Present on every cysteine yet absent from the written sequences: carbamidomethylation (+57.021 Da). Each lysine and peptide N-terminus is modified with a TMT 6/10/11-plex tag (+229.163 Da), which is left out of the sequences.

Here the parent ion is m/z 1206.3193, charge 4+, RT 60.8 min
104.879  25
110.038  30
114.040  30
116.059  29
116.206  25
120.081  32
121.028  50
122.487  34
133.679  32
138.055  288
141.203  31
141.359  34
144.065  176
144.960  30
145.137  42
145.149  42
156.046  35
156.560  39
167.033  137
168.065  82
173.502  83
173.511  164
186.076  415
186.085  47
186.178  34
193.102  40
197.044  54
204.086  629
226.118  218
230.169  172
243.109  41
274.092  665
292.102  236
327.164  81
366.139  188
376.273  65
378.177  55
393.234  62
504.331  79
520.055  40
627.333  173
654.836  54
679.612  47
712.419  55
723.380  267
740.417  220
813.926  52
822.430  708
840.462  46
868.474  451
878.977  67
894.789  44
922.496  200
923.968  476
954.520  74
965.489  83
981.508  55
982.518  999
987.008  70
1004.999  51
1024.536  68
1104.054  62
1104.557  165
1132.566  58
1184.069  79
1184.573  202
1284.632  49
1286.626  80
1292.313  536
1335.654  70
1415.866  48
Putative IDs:
1. YSFLQNPQTSLCFSESIPTPSNREETQQK with O-linked sugar of composition HexNAc1Hex1NeuAc2 (+947.323 Da) (unlocalised), 90%
Measured neutral mass: 4821.248 Da
Peak identities:
982.518 b6
822.430 y12^2
274.092 NeuAc-H2O oxonium
204.086 HexNAc oxonium
1292.313 Y0^3
868.474 b5
186.076 HexNAc-H2O oxonium
138.055 HexNAc fragment oxonium
723.380 y10^2
292.102 NeuAc oxonium
740.417 b4
226.118 int PQ
1184.573 y18^2 13C
922.496 y14^2
366.139 HexHexNAc oxonium
144.065 HexNAc fragment oxonium
627.333 b3
230.169 tag ion
965.489 b6-NH3
168.065 HexNAc-2H2O oxonium
327.164 int PQT
1184.069 y18^2
504.331 y2
954.520 a6
987.008 y15^2
878.977 y13^2
376.273 y1
393.234 b1
1104.054 y17^2
1132.566 y27^3
712.419 a4
813.926 y12-NH3^2
243.109 int QN
120.081 immonium F

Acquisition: The sample comes from Homo sapiens. SDS lysis of frozen tumour tissue, pooling per subgroup, trypsin digestion, TMT 4-plex labelling, basic pH RP fractionation into 12 fractions, TiO2 phosphopeptide enrichment; nanoLC-MS/MS on Orbitrap Fusion/Velos, HCD, data-dependent. Conditions of this sample: material: pituitary tumour tissue; clinical group: non-functioning pituitary tumour; extract: TiO2 phosphopeptide enrichment; tmt channels: non-invasive/non-recurrent (126), invasive (127, 129), recurrent (130); fraction: bRPLC fraction 10. Proteins were digested with trypsin. Fragmentation by HCD.